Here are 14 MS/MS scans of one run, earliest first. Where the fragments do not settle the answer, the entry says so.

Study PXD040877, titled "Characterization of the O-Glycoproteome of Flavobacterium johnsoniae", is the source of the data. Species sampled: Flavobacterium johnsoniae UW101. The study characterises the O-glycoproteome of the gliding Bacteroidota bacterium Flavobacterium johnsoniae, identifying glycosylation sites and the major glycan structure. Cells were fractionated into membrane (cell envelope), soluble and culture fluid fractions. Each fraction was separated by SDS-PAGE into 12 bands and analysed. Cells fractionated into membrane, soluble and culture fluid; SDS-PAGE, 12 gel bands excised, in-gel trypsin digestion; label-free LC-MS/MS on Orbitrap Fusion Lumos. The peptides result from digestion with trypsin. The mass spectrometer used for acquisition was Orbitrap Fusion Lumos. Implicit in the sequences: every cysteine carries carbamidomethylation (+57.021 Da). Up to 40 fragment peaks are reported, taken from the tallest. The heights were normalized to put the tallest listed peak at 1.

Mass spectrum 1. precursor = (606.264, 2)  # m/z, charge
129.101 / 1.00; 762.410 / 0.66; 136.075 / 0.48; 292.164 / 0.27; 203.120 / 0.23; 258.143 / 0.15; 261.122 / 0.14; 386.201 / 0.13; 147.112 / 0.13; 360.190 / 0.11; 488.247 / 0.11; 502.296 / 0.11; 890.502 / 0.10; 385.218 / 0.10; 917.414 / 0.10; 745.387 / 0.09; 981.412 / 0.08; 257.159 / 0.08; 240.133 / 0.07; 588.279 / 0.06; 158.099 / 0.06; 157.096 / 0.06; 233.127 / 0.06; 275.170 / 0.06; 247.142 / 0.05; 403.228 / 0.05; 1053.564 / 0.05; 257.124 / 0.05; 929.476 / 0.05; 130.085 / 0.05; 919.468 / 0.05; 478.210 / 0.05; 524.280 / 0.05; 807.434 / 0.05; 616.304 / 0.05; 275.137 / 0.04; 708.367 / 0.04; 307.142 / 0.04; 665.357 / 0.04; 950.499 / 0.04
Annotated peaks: 129.101: y1-18, 130.085: y1-17, 147.112: y1, 203.120: a2, 258.143: y2-18, 478.210: y4, 981.412: y8
Peptide: MVDM(ox)QLSN(deam)EK
Confidence in the match: 0.60
Also possible: none close

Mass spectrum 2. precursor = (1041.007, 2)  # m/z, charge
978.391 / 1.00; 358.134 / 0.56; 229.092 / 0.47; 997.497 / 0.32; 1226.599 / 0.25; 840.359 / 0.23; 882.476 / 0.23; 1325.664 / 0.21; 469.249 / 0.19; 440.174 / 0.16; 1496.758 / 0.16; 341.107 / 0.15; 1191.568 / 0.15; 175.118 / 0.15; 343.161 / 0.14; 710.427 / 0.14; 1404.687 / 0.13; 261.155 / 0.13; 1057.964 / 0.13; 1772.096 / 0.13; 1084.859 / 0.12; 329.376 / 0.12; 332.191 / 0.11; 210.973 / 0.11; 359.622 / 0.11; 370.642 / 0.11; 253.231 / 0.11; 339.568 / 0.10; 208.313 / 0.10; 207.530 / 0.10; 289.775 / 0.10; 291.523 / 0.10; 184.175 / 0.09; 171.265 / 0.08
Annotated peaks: 229.092: b2, 261.155: y2, 332.191: y3, 341.107: b3-17, 343.161: internal-NEV, 358.134: b3, 440.174: b4-17, 469.249: y4, 710.427: y6, 882.476: y8, 997.497: y9, 1226.599: y11, 1325.664: y12
Peptide: NNEVEGIVTQN(deam)GDKIHANK
Confidence in the match: 0.99
Also possible: none close
Explained intensity: 47% | Backbone bonds with an ion: 10 of 18 | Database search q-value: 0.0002 | From protein: FAD dependent oxidoreductase (Fjoh_0279, A5FNA2) | Protein positions: 225-243 | Residues the ladder does not order: V4-I7, T9-Q10, G12-D13, K14-I15, N18-K19

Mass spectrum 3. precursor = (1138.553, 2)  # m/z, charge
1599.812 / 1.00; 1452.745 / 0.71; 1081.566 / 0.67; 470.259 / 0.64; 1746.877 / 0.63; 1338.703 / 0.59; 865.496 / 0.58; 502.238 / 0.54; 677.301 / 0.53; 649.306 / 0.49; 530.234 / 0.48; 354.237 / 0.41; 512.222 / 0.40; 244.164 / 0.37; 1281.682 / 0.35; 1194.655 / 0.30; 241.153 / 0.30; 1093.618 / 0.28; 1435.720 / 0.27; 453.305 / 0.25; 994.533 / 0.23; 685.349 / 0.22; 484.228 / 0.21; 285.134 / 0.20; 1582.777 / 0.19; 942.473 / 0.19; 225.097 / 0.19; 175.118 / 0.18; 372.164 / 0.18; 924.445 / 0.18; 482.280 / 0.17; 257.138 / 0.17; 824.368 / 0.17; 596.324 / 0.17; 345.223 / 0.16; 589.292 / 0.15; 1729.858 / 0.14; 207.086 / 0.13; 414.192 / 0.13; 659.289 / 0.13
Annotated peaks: 175.118: y1, 207.086: internal-SH-18, 225.097: internal-SH, 257.138: internal-HF-28, 285.134: internal-HF, 345.223: y3, 372.164: internal-FSH, 482.280: y4, 502.238: a5, 512.222: b5-18, 530.234: b5, 596.324: y5, 649.306: a6, 659.289: b6-18, 677.301: b6, 824.368: b7, 865.496: y8, 942.473: y17(2+), 994.533: y9, 1081.566: y10, 1194.655: y11, 1281.682: y12, 1338.703: y13, 1435.720: y14-17, 1452.745: y14, 1582.777: y15-17, 1599.812: y15, 1729.858: y16-17, 1746.877: y16
Peptide: TGFSHFFNGSISEGLVNHAVR
Confidence in the match: 0.99
Also possible: none close
Explained intensity: 76% | Backbone bonds with an ion: 14 of 20 | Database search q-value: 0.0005 | From protein: UspA domain protein (Fjoh_1627, A5FJF6) | Protein positions: 247-267 | Residues the ladder does not order: T1-S4, G14-V16, A19-V20

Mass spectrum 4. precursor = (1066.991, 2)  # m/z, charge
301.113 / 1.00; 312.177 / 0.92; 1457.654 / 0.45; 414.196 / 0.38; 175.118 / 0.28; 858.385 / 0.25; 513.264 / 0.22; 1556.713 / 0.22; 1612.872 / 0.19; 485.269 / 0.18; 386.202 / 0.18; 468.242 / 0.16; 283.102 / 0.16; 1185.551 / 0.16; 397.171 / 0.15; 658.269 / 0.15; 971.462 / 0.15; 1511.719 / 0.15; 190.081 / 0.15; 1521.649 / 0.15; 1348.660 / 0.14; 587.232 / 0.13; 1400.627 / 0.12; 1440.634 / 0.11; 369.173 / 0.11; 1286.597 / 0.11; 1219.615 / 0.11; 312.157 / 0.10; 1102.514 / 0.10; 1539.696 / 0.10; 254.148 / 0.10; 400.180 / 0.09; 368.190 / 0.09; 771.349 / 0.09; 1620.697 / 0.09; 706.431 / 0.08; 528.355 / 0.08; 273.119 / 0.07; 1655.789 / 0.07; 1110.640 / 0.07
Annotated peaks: 175.118: y1, 273.119: a3, 283.102: b3-18, 301.113: b3, 312.177: y2, 386.202: a4, 397.171: b4-17, 414.196: b4, 485.269: a5, 513.264: b5, 587.232: y4, 658.269: y5, 771.349: y6, 858.385: y7, 971.462: y8, 1102.514: y9, 1185.551: y10-64, 1286.597: y11-64, 1400.627: y12-64, 1457.654: y13-64, 1521.649: y13, 1556.713: y14-64, 1655.789: y15-64
Peptide: N(deam)GQIVVGNTM(ox)MLSLACDHR
Confidence in the match: 0.95
Also possible: none close
Explained intensity: 75% | Backbone bonds with an ion: 12 of 18 | From protein: Dihydrolipoamide acetyltransferase component of pyruvate dehydrogenase complex (Fjoh_1552, A5FJN7) | Protein positions: 501-519 | Residues the ladder does not order: N1-Q3, G7-M10, C16-D17

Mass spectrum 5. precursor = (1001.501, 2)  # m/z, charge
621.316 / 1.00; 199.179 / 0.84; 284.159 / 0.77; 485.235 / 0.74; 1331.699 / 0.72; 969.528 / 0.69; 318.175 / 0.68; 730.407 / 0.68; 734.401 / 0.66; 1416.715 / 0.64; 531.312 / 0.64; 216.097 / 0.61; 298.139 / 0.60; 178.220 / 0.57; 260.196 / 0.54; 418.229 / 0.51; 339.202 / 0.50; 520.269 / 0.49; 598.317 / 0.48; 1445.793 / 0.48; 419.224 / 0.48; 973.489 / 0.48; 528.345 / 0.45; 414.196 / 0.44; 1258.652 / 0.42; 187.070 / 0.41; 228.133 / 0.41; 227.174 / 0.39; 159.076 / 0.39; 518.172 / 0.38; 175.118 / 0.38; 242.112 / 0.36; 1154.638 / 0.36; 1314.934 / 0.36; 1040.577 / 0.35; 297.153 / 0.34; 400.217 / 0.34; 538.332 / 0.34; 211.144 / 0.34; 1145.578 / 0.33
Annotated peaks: 159.076: a2, 187.070: b2, 400.217: y4-18, 414.196: b4, 418.229: y4, 531.312: y5, 621.316: y12-17(2+), 730.407: y7, 973.489: y9, 1258.652: y12, 1416.715: y14
Peptide: N(deam)AINTASATAINEAQLEAAK
Confidence in the match: 0.80
Also possible: NAIN(deam)TASATAINEAQLEAAK [0.10]
The site of the modification is ambiguous.
From protein: Secretion protein HlyD family protein (Fjoh_1354, A5FK85) | Protein positions: 115-134

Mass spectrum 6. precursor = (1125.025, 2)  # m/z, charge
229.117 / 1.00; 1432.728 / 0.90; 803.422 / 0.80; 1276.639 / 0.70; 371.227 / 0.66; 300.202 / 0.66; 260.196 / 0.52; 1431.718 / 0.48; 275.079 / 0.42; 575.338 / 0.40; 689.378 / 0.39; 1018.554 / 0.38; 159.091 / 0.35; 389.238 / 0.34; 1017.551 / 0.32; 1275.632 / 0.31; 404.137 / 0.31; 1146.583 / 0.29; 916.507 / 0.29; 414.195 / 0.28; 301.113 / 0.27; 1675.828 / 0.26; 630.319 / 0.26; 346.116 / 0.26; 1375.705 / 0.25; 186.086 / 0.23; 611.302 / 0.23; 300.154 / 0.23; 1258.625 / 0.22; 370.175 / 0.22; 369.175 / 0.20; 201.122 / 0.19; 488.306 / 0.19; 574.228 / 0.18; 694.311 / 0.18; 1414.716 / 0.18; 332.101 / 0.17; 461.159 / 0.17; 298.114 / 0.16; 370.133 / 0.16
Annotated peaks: 159.091: imm(W), 186.086: internal-AN, 201.122: a2, 229.117: b2, 260.196: y2, 275.079: internal-NC, 300.154: b3, 301.113: internal-DAN, 332.101: internal-NCG, 346.116: internal-ANC, 371.227: y3-18, 389.238: y3, 404.137: internal-CGW, 414.195: b4, 461.159: internal-CGWG, 488.306: y4, 574.228: b5, 575.338: y5, 689.378: y6, 803.422: y7, 916.507: y8, 1017.551: y9, 1018.554: y9 isotope, 1146.583: y10, 1275.632: y11, 1276.639: y11 isotope, 1431.718: y13, 1432.728: y13 isotope
Peptide: IDANCGWGVEETINNSVELK via the M+1 peak
Confidence in the match: 0.99
Also possible: none close
Explained intensity: 79% | Backbone bonds with an ion: 15 of 19 | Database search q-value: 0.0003 | From protein: L-Ala-D/L-amino acid epimerase (Fjoh_2168, A5FHW9) | Protein positions: 177-196 | Residues the ladder does not order: I1-D2, G6-W7, G8-V9, L19-K20

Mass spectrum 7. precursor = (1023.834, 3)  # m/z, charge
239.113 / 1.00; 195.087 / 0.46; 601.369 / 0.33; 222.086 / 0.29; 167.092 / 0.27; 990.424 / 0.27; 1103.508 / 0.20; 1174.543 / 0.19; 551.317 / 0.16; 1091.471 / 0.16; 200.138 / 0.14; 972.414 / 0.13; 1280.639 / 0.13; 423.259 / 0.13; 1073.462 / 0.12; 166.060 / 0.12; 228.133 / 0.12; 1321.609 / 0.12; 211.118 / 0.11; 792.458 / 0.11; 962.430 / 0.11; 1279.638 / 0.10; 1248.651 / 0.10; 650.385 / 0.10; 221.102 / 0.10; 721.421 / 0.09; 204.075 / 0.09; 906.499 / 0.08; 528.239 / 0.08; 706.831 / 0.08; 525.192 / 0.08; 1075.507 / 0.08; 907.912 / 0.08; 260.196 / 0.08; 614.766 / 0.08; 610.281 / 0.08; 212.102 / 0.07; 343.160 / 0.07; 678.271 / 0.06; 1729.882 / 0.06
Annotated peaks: 200.138: internal-IN-28, 211.118: a2, 212.102: internal-PN, 221.102: b2-18, 228.133: internal-IN, 239.113: b2, 260.196: y2, 343.160: internal-NDI, 423.259: y3, 525.192: internal-PNTD(-h2o)D, 551.317: y4, 614.766: b12(2+), 650.385: y5, 706.831: b14(2+), 721.421: y6, 792.458: y7, 906.499: y8, 1073.462: b11-18, 1091.471: b11, 1248.651: y11
Peptide: THPNTD(-h2o)DIGASHIAFYVNDINAAVQYLK
Confidence in the match: 0.15
Also possible: THPNTDD(-h2o)IGASHIAFYVNDINAAVQYLK [0.15]; THPNT(-h2o)DDIGASHIAFYVNDINAAVQYLK [0.05]
The site of the modification is ambiguous.

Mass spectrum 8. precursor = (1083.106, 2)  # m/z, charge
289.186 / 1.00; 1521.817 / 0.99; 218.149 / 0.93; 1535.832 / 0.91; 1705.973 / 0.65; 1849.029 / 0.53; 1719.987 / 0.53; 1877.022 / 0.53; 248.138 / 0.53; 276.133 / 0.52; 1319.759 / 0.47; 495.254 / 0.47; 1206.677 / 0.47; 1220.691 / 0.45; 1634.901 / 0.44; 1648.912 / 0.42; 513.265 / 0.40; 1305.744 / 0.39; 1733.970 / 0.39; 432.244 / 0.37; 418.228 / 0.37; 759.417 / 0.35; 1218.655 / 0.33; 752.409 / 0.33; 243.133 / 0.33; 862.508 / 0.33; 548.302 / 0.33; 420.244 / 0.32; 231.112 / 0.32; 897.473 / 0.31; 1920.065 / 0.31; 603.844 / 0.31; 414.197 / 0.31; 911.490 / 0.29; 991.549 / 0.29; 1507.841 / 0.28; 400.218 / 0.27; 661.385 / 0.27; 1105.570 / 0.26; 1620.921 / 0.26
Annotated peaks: 218.149: y2, 289.186: y3, 400.218: y4-18, 414.197: b4, 418.228: y4, 495.254: b5-18, 513.265: b5, 603.844: b11(2+), 759.417: b14-18(2+), 897.473: b8, 1206.677: b11, 1305.744: b12, 1507.841: a14, 1535.832: b14, 1620.921: a15, 1648.912: b15, 1849.029: y17-17, 1877.022: b17
Peptide: EGLNVEVRPVIVSE(me)LVEAAK
Confidence in the match: 0.35
Also possible: EGLNVE(me)VRPVIVSELVEAAK [0.35]; EGLNVEVRPVIVSELVE(me)AAK [0.15]
The site of the modification is ambiguous.
From protein: Branched-chain-amino-acid aminotransferase (Fjoh_4770, A5FAK5) | Protein positions: 272-291

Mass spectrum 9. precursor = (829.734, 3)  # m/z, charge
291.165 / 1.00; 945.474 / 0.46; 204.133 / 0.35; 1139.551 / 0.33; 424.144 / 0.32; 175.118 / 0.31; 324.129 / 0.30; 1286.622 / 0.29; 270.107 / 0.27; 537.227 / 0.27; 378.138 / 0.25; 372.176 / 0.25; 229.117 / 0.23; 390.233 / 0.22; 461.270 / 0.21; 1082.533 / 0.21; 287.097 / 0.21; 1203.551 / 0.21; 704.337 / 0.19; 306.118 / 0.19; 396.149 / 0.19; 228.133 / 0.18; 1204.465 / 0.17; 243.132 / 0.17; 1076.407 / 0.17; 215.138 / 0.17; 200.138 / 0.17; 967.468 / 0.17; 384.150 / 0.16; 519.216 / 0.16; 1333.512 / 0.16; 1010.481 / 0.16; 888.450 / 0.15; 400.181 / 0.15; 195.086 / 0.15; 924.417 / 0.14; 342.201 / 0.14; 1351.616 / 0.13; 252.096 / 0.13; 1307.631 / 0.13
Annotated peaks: 204.133: y2, 252.096: b3-18, 270.107: b3, 287.097: internal-N(deam)GN, 291.165: y3, 342.201: internal-LVE, 372.176: internal-EIE, 384.150: internal-PN(deam)GN, 390.233: y4, 400.181: internal-N(deam)GNL, 424.144: b5-17, 461.270: y5, 537.227: b6-17, 704.337: y7-64, 888.450: y9-64, 945.474: y10-64, 967.468: y18(2+), 1082.533: y11-64, 1139.551: y12-64, 1203.551: y12, 1286.622: y13-64
Peptide: GPN(deam)GNLVEIEIFGHGALCM(ox)AVSGK
Confidence in the match: 0.75
Also possible: GPN(deam)GNLVEIEIFGH(ox)GALCMAVSGK [0.10]
The site of the modification is ambiguous.
From protein: Predicted collagenase (Porphyromonas type) MEROPS family U32 (Fjoh_0903, A5FLH8) | Protein positions: 164-187

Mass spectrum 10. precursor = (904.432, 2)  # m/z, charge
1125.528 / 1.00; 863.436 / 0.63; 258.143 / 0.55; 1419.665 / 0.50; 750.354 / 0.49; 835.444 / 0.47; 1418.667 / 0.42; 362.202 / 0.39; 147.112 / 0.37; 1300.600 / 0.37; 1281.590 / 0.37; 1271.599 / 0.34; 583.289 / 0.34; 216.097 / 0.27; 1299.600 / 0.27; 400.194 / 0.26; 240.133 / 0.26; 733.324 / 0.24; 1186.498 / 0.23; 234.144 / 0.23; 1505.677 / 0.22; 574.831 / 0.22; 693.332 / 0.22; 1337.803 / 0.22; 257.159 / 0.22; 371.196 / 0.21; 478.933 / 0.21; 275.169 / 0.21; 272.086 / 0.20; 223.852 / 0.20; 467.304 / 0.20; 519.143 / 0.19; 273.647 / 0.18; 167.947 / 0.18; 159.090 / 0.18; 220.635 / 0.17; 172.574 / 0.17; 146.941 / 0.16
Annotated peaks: 147.112: y1, 216.097: internal-SQ, 257.159: y2-18, 258.143: y2-17, 275.169: y2, 362.202: y3, 400.194: b3-17, 693.332: b5, 733.324: b6-17, 750.354: b6, 835.444: a7, 863.436: b7, 1125.528: b9, 1271.599: a11, 1281.590: b11-18, 1299.600: b11, 1300.600: b11 isotope
Peptide: (+26)-RSFFEGIFDSSFSQK
Confidence in the match: 0.70
Also possible: none close

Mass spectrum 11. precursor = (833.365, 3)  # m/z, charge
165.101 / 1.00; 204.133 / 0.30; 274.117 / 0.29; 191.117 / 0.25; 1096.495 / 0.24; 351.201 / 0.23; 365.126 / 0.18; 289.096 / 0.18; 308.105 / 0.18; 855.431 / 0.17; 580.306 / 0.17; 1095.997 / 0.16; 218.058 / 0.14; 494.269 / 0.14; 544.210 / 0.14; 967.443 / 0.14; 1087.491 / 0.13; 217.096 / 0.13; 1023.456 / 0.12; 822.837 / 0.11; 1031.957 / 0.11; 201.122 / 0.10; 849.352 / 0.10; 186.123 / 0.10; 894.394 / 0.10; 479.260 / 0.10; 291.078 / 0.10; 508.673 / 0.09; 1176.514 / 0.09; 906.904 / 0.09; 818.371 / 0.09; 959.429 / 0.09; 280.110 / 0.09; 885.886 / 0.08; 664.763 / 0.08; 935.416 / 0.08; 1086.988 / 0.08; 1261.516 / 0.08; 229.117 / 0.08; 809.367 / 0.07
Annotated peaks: 186.123: y2-18, 204.133: y2, 280.110: a2, 289.096: internal-CGA, 308.105: b2, 351.201: y3, 365.126: b3, 479.260: y5, 580.306: y6, 855.431: y8, 967.443: y18(2+), 1023.456: y19-17(2+), 1086.988: y21-18(2+), 1087.491: y21-17(2+), 1095.997: y21(2+), 1096.495: y21(2+) isotope
Peptide: FCGAEGLENVVNLSDFQTGAFGK + a calcium ion in place of two protons (+37.947 Da) (site open)
Confidence in the match: 0.40
Also possible: none close

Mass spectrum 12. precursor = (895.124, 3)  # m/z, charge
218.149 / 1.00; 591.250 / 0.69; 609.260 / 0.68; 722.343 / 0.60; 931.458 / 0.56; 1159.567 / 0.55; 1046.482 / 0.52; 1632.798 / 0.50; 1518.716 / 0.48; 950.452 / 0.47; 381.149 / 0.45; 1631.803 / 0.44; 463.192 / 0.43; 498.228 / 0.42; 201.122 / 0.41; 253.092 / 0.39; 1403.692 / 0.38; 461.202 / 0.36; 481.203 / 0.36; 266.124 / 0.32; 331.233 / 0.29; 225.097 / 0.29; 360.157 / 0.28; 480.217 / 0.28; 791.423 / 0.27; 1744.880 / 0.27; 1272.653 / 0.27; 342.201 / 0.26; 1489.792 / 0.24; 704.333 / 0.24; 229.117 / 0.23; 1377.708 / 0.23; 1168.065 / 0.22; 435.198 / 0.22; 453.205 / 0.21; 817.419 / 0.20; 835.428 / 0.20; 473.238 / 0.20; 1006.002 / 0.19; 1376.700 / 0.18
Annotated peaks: 201.122: a2, 218.149: y2, 225.097: internal-DH-28, 229.117: b2, 253.092: internal-DH, 266.124: internal-HQ, 331.233: y3, 342.201: internal-ILD, 360.157: internal-LDM, 381.149: internal-DHQ, 453.205: a4, 461.202: internal-PFTD, 463.192: b4-18, 473.238: internal-ILDM, 480.217: internal-VDHQ, 481.203: b4, 591.250: b5-18, 609.260: b5, 704.333: b6-18, 722.343: b6, 791.423: y7, 817.419: b7-18, 835.428: b7, 950.452: b8, 1168.065: b20-18(2+), 1376.700: y12, 1377.708: y12 isotope, 1489.792: y13, 1518.716: b13-18
Peptide: EVDHQILDMLIDNTRVPFTDIAK
Confidence in the match: 0.99
Also possible: none close
Explained intensity: 71% | Backbone bonds with an ion: 11 of 22 | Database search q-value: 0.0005 | From protein: Transcriptional regulator, AsnC family (Fjoh_2805, A5FG46) | Protein positions: 8-30 | Residues the ladder does not order: E1-V2, D3-H4, M9-L10, D12-V16, P17-D20, A22-K23

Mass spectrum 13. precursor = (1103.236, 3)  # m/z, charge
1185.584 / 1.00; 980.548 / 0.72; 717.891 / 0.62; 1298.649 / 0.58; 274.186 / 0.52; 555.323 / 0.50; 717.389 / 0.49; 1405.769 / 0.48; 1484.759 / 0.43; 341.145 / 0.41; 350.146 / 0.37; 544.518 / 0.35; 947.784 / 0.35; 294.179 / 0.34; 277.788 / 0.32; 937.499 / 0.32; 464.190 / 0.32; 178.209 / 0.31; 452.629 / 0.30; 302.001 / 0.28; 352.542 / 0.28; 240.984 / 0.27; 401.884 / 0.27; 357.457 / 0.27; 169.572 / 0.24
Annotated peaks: 294.179: y2, 341.145: internal-PEN, 464.190: internal-NYW, 555.323: b5, 717.389: b14(2+), 717.891: b14(2+) isotope, 980.548: b10, 1185.584: y10, 1484.759: y12
Peptide: LN(deam)GLRPVTAGPENLINYWISYNLQNATFK
Confidence in the match: 0.85
Also possible: none close
Explained intensity: 47% | Backbone bonds with an ion: 6 of 28 | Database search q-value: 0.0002 | From protein: TonB-dependent siderophore receptor (Fjoh_4221, A5FC34) | Protein positions: 687-715 | Residues the ladder does not order: L1-R5, P6-G10, P11-L14, I15-Y17, W18-I19, S20-T27, F28-K29

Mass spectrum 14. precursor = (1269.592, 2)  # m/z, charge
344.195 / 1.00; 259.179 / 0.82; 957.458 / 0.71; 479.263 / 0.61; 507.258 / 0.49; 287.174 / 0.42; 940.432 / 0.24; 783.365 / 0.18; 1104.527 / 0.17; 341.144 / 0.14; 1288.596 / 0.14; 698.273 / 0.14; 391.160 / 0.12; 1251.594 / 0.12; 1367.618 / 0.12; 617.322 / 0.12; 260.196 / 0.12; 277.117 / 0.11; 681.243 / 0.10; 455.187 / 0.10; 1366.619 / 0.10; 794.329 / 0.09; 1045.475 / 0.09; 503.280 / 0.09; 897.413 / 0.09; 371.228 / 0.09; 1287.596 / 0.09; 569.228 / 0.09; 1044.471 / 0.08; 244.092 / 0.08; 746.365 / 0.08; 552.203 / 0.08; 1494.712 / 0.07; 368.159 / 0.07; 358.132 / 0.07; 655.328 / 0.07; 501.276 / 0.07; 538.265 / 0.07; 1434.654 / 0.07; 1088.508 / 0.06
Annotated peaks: 244.092: internal-EN, 259.179: a2, 260.196: y2, 277.117: internal-FE, 287.174: b2, 341.144: internal-PNE, 344.195: b3, 358.132: internal-NEN, 368.159: internal-FGY, 371.228: y3-18, 391.160: internal-FEN, 455.187: internal-PNEN, 479.263: a4, 503.280: y4, 507.258: b4, 538.265: internal-FKDF, 569.228: internal-PNENN, 617.322: y5, 698.273: internal-PNENNE, 746.365: y6, 783.365: b6, 897.413: b7, 940.432: y8-17, 957.458: y8, 1044.471: b8, 1045.475: b8 isotope, 1104.527: y9, 1251.594: y10, 1287.596: b10, 1366.619: y11, 1367.618: y11 isotope, 1434.654: b11, 1494.712: y12
Peptide: (+26)-LFGYFENFKDFFPNENNELK
Confidence in the match: 0.90
Also possible: none close
Explained intensity: 92% | Backbone bonds with an ion: 14 of 19 | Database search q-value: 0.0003 | From protein: Uncharacterized protein (Fjoh_0504, A5FMM2) | Protein positions: 198-217 | Residues the ladder does not order: L1-F2, F5-E6, P13-N14, N17-E18, L19-K20